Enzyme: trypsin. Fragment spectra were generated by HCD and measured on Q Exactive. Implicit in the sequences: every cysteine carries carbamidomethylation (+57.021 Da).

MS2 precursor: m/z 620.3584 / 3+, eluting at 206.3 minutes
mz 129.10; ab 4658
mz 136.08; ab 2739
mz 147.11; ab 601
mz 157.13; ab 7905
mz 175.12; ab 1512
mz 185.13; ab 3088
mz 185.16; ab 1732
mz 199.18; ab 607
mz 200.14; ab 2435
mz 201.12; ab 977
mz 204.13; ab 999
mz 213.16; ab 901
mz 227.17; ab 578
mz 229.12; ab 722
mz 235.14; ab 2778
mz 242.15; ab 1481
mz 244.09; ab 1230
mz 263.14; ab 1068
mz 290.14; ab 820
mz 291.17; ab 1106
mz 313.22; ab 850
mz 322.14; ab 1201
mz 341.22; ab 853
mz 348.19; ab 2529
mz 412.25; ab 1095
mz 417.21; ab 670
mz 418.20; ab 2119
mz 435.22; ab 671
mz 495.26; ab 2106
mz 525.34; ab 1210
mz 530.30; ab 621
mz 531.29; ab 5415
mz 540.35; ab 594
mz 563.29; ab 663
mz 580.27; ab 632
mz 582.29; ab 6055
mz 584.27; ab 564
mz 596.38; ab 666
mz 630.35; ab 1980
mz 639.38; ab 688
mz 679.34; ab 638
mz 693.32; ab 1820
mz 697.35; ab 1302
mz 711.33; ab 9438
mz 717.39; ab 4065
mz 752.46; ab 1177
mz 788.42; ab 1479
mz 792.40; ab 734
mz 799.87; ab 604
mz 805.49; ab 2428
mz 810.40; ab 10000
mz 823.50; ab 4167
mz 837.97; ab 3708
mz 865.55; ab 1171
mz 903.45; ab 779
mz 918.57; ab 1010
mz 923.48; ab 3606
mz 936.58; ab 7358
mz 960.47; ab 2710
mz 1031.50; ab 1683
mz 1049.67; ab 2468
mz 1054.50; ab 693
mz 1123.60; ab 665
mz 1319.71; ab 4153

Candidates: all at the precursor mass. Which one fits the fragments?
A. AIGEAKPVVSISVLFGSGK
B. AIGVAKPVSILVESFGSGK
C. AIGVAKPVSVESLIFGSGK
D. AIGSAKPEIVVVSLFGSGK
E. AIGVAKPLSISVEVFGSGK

B

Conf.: almost certain
Fragment assignments:
ion	m/z
y1-H2O	129.10
y1	147.11
a2	157.13
b2	185.13
internal LV-CO	185.16
internal IL-CO	199.18
internal AK	200.14
internal SI	201.12
y2	204.13
internal LV	213.16
internal IL	227.17
internal VE	229.12
b3	242.15
y3	291.17
a4	313.22
b4	341.22
y4	348.19
b5	412.25
y5	495.26
b11²⁺	525.34
b6	540.35
y6	582.29
y7-H2O	693.32
y7	711.33
b9-H2O	805.49
y8	810.40
b9	823.50
y17²⁺	837.97
b10-H2O	918.57
y9	923.48
b10	936.58
b11	1049.67
y11	1123.60
y13	1319.71